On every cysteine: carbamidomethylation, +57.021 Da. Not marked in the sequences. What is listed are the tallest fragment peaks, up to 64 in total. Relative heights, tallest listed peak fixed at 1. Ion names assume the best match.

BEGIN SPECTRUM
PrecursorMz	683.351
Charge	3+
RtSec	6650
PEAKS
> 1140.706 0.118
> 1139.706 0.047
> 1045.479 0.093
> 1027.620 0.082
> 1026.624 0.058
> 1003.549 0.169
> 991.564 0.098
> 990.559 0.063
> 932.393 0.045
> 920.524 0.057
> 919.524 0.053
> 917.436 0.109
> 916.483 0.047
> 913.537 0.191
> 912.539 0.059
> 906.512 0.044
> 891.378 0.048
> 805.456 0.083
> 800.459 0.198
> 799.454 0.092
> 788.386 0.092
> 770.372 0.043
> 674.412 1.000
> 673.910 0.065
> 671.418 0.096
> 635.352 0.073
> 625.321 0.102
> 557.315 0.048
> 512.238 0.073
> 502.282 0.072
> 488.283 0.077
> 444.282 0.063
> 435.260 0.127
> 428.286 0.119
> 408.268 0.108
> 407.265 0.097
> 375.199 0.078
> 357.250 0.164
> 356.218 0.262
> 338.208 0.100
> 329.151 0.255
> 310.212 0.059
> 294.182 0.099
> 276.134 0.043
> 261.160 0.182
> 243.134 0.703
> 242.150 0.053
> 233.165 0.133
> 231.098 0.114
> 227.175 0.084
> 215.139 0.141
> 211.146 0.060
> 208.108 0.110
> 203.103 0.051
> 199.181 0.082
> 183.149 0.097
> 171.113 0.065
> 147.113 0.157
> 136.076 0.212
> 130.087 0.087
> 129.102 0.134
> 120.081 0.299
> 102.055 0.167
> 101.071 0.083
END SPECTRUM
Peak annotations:
Imm-F: 120.081
Imm-Y: 136.076
y2: 261.160
y9: 1003.549
Imm-E: 102.055
y1: 147.113
y1-18: 129.102
b8: 917.436
b6: 625.321
a2: 183.149
b9: 1045.479
b7: 788.386
y1-17: 130.087
Imm-Q: 101.071
y7: 805.456
y3: 375.199
y4: 488.283
y5: 635.352
internal PN[Deamidated]GLE: 512.238
y9^2+: 502.282
b2: 211.146
y10-18^2+: 557.315
y8: 906.512
b7-18: 770.372
Candidate: LPN[Deamidated]GLEYEQPTGLFINNK
Confidence: 90%
Mods: deamidation on N3
Intensity explained: 33%
Precursor neutral mass: 2047.031 Da
Order not shown by the fragments: L1-P2, N3-E6, G12-L13

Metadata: For digestion, trypsin was used. Fragmentation was carried out by HCD.